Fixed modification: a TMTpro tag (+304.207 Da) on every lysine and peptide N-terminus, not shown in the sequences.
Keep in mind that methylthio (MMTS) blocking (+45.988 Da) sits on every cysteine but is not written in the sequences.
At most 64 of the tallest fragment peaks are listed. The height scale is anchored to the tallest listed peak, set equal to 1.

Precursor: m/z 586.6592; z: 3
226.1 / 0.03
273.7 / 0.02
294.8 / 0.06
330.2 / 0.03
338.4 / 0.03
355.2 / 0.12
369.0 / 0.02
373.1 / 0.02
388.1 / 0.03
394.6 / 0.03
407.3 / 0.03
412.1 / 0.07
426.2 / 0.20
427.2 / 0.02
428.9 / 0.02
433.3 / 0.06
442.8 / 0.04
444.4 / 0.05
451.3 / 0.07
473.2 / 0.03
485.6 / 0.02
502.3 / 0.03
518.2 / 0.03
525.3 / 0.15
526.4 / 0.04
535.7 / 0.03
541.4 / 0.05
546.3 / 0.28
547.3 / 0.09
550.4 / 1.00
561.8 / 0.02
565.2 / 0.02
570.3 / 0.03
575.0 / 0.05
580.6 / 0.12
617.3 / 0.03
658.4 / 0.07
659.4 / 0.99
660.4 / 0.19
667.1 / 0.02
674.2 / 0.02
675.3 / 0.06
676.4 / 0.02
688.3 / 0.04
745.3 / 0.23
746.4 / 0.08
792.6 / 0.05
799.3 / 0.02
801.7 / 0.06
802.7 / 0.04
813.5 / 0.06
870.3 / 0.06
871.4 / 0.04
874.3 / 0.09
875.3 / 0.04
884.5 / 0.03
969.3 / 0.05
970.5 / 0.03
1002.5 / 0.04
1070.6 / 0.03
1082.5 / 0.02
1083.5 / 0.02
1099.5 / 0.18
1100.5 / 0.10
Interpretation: QLLPGAEGYVGGHR, probability 0.99
Modifications: only the fixed ones
Error: +0.7 ppm
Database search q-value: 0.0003
Source protein: Testis-expressed protein 2 (TEX2, Q8IWB9)
Organism: Homo sapiens
Observed mass: 1756.956 Da
Residues the ladder does not order: G11-H13
Fragment assignments: y4 (426.2) | y4 isotope (427.2) | b1 (433.3) | y9^2+ (473.2) | y5 (525.3) | y5 isotope (526.4) | b2 (546.3) | b2 isotope (547.3) | y11^2+ (550.4) | precursor-H2O^3+ (580.6) | b3 (659.4) | b3 isotope (660.4) | y6 (688.3) | y7 (745.3) | y7 isotope (746.4) | b13^2+ (792.6) | b5 (813.5) | y8 (874.3) | y8 isotope (875.3) | b6 (884.5) | y10 (1002.5) | b8 (1070.6) | y11 (1099.5) | y11 isotope (1100.5)

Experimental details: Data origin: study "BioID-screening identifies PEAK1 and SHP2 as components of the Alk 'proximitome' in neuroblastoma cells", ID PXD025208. Sample source (organism): Homo sapiens. Experimental condition: strain: neuroblastoma cell line expressing inducible ALK-BirA*; material: cells; extract: streptavidin pull-down of biotinylated proteins. The protease here was trypsin. Fragmentation by CID; spectra measured on Orbitrap Fusion Lumos. Fragment masses are of low resolution, good to about 0.5 m/z.